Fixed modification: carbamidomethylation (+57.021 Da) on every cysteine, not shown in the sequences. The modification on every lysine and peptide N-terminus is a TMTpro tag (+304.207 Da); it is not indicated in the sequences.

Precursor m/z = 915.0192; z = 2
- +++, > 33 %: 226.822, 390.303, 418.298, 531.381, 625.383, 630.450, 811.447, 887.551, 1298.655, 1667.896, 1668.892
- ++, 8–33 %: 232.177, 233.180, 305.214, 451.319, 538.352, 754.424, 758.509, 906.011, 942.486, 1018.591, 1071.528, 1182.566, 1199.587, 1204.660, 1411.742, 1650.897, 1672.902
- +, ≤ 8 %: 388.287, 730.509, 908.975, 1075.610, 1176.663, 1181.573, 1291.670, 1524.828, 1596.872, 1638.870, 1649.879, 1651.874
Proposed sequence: IIVQEMGESSK
Probability: 99%
Also possible: -
Calculated monoisotopic mass: 1828.0261 Da | Precursor mass error: -1.2 ppm | Explained intensity: 73% | Cleavages seen: 10 of 10 | Neutral mass: 1828.024 Da
Ions assigned: {"intact tag": 305.214, "a1": 390.303, "b1": 418.298, "y1": 451.319, "b2": 531.381, "y2": 538.352, "y3": 625.383, "b3": 630.450, "a4": 730.509, "y4": 754.424, "b4": 758.509, "y5": 811.447, "b5": 887.551, "p-H2O++": 906.011, "y6": 942.486, "b6": 1018.591, "y7": 1071.528, "b7": 1075.610, "a8": 1176.663, "y8-H2O": 1181.573, "y8-NH3": 1182.566, "y8": 1199.587, "b8": 1204.660, "y9": 1298.655, "y10": 1411.742}

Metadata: Protease for the digest: trypsin. Instrument: Orbitrap Fusion Lumos.